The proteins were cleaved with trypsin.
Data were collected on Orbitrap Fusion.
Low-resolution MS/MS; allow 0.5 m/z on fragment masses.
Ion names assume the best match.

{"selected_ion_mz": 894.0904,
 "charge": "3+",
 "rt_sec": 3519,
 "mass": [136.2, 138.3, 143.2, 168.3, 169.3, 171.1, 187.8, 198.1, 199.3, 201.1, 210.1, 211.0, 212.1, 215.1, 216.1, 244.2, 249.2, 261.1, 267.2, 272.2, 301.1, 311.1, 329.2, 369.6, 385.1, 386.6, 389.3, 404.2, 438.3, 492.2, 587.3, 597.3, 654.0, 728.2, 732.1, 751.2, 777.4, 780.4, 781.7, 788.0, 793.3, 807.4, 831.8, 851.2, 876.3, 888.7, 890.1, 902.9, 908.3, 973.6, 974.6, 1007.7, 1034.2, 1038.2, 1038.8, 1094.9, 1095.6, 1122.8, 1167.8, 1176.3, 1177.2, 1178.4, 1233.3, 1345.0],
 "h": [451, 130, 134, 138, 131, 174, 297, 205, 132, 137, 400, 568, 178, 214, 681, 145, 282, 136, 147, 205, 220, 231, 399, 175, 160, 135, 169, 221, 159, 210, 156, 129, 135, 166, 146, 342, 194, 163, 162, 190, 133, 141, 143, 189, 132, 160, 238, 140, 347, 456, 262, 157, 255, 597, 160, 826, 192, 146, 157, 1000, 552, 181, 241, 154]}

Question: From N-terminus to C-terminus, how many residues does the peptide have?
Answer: The peptide is 22 residues long.

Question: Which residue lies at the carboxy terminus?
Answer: Arginine (R)

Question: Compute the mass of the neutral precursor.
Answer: Evaluating 3 × (m/z − 1.00728) gives 2679.249 Da.

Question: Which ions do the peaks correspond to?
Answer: 732.1: y5; 751.2: y12 2+; 807.4: y13 2+; 851.2: y14 2+; 908.3: y15 2+; 1038.2: y17 2+; 1094.9: y18 2+; 1176.3: y19 2+; 1233.3: y20 2+; 216.1: b2; 329.2: b3; 492.2: b4; 890.1: b15 2+; 198.1: b2-H2O; 311.1: b3-H2O; 587.3: b5-H2O; 301.1: a3; 136.2: imm(Y)

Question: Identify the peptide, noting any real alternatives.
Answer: NTLYLNM[+15.9949]NSLRPEDTAVYYC[+57.0215]AR (firm)